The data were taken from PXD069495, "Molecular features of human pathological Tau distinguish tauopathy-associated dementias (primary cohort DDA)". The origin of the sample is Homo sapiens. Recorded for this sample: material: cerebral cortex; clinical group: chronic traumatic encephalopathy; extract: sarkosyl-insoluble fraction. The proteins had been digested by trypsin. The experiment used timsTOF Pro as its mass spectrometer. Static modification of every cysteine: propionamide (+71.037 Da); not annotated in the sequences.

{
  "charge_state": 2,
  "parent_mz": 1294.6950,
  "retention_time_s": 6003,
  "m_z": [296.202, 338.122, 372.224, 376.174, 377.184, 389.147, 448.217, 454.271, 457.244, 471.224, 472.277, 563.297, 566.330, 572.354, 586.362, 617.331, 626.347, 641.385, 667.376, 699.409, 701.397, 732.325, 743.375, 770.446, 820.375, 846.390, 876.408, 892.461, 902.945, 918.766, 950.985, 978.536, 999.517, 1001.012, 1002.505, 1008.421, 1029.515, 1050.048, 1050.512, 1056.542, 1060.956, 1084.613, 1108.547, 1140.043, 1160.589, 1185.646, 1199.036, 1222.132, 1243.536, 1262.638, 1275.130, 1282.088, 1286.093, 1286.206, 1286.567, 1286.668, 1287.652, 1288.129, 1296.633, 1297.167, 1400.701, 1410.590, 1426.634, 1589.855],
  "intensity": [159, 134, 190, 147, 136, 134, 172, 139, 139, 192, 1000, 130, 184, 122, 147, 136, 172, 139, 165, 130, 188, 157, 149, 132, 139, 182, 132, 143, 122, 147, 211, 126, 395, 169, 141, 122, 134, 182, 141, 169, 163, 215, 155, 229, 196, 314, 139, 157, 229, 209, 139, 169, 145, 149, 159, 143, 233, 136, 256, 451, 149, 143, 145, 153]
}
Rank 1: LSLEQLSLDLYQGTGSLAQVPLDK (60%)
Measured neutral mass: 2587.375 Da
Fragment matches:
  472.277 y(4)
  699.409 y(6)
  770.446 y(7)
  1185.646 y(12)
  1589.855 y(15)
  999.517 b(9)
  454.271 y(4)-H2O
  1001.012 y(19)-NH3^2
  296.202 b(3)-H2O
  667.376 b(6)-NH3
  1286.206 precursor-NH3^2